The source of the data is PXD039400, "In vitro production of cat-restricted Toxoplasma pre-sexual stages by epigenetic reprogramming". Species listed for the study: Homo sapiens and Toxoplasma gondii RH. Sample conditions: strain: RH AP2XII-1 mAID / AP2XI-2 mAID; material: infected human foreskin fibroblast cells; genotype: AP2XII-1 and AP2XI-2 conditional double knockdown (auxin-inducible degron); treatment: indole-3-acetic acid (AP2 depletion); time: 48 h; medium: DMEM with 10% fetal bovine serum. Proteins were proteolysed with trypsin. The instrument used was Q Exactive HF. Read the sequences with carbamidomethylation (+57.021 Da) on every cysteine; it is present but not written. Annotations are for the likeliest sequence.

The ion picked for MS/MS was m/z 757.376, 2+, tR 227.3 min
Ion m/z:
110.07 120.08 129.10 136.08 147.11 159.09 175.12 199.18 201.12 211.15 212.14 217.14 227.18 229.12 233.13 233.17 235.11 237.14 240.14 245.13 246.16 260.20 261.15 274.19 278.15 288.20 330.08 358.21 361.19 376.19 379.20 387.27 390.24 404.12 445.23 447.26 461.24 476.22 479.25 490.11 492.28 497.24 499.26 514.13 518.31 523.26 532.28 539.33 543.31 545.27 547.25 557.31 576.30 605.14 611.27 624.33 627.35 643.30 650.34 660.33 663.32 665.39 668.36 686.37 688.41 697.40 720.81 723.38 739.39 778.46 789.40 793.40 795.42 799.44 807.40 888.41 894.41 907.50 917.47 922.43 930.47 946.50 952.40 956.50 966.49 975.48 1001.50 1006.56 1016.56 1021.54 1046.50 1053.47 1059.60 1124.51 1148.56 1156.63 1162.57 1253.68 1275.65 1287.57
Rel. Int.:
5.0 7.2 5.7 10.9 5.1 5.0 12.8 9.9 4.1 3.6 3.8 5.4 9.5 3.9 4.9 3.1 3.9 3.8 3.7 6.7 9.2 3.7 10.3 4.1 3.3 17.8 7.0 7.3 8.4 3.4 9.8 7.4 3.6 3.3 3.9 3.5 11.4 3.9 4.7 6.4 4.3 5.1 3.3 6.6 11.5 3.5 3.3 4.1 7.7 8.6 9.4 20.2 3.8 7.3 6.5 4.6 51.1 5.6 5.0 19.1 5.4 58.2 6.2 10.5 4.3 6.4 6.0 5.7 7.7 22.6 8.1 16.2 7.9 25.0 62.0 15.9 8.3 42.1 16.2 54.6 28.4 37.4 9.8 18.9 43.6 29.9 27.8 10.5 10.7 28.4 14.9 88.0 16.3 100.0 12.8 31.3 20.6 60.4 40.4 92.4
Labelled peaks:
  1124.51 y10
  1287.57 y11
  1053.47 y9
  807.40 y7
  922.43 y8
  660.33 y6
  175.12 y1
  136.08 immonium Y
  199.18 a2
  227.18 b2
  547.25 y5
  246.16 y2
  361.19 y3
  789.40 y7-18
  120.08 immonium F
  643.30 y6-17
  476.22 y4
  390.24 b3
Top hit: LLYAMDFLADDAR
Reliability: 0.99
PTMs: none
Formula: C68H104N16O21S
Theoretical neutral mass: 1512.7283 Da
Share of listed intensity explained: 33%
Backbone bonds with an ion: 11 of 12
Source protein: Ubiquitin carboxyl-terminal hydrolase family 2 protein (BN1205_083190, V4ZIR0)
Position in protein: 1085-1097
Protein's organism: Toxoplasma gondii
Cleavage: one end was not made by the enzyme